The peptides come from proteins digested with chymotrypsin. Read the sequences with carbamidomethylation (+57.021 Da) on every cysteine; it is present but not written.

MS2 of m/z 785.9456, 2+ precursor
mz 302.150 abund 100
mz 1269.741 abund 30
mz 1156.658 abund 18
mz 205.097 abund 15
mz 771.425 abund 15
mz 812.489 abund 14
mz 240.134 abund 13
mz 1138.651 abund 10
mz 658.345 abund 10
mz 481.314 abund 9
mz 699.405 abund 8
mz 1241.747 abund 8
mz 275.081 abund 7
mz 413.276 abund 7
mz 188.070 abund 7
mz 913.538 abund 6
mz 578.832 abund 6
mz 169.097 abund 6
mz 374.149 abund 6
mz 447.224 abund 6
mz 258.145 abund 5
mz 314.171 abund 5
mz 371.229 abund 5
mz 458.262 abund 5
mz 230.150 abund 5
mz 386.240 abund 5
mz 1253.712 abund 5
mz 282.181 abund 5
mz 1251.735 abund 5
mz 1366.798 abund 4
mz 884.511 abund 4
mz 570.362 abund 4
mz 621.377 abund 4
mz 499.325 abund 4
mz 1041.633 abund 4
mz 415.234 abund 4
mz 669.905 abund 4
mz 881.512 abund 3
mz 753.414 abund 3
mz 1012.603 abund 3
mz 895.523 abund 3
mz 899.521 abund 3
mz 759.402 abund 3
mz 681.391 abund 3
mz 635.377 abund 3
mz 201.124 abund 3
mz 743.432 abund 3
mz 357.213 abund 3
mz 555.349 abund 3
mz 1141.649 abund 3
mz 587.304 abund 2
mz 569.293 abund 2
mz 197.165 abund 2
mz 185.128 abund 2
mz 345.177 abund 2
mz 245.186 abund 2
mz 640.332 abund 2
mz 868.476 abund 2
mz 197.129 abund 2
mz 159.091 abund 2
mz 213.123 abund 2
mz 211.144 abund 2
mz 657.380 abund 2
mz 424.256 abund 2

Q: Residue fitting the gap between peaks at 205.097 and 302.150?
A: The spacing comes out at 97.053. That corresponds to proline (P), residue mass 97.053.

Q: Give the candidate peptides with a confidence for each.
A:
1) KEKLAEITKDLPW: secure, 99%

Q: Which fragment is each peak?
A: {"205.097": "y1", "302.150": "y2", "415.234": "y3", "759.402": "y6", "657.380": "y11^2+", "258.145": "b2", "386.240": "b3", "499.325": "b4", "570.362": "b5", "699.405": "b6", "812.489": "b7", "913.538": "b8", "1041.633": "b9", "1156.658": "b10", "578.832": "b10^2+", "1269.741": "b11", "635.377": "b11^2+", "1366.798": "b12", "240.134": "b2-H2O", "481.314": "b4-H2O", "681.391": "b6-H2O", "895.523": "b8-H2O", "1138.651": "b10-H2O", "1251.735": "b11-H2O", "230.150": "a2", "1241.747": "a11", "185.128": "internal LA", "211.144": "internal LP", "314.171": "internal LAE", "345.177": "internal TKD", "357.213": "internal KDL", "371.229": "internal EKL", "458.262": "internal ITKD", "159.091": "imm W"}

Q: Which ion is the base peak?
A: You are looking at y2 at m/z 302.150, which corresponds to the last 2 residues (PW), charge 1+.

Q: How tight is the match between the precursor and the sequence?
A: We calculate m/z 785.9456, so the error is 0.0 ppm.

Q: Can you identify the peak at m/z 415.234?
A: mz=415.234; ion=y3; description=the last 3 residues (LPW), charge 1+

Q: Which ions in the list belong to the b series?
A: b2, b3, b4, b5, b6, b7, b8, b9, b10, b11 and b12.